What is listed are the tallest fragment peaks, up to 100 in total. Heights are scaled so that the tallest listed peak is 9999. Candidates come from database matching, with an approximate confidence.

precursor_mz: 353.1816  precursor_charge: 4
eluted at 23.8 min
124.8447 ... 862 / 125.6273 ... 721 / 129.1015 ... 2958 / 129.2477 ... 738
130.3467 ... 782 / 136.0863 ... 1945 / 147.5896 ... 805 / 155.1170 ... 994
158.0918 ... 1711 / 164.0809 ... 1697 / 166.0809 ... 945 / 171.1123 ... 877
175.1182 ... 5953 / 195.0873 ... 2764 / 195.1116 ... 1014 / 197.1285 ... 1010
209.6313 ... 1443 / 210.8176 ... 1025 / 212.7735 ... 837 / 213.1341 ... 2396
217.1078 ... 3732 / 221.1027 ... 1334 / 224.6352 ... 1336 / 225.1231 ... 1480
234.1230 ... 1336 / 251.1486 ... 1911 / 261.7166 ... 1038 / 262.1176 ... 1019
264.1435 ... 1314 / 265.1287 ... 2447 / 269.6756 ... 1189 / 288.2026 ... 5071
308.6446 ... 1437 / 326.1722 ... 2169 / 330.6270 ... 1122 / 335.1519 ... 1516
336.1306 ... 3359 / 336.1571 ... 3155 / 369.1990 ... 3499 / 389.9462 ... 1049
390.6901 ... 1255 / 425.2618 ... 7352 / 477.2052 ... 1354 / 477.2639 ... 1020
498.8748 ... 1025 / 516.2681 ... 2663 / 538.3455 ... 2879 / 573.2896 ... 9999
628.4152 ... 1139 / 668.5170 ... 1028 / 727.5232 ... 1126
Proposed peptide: [+26.0157]-HGDKM[+15.9949]NFIHLR
Conf.: favoured
Alternatives: none found
Peak assignments: 136.09 = a1, 158.09 = y1-NH3, 164.08 = b1, 175.12 = y1, 213.13 = y3²⁺, 221.10 = b2, 269.68 = y4²⁺, 288.20 = y2, 336.13 = b3, 425.26 = y3, 538.35 = y4

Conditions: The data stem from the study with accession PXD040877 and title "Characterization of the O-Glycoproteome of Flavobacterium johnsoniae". Source organism: Flavobacterium johnsoniae UW101. Sample details: strain: UW101; material: soluble fraction; extract: SDS-PAGE gel bands, trypsin digest. Digestion protease: trypsin. For these measurements the instrument was Orbitrap Fusion Lumos.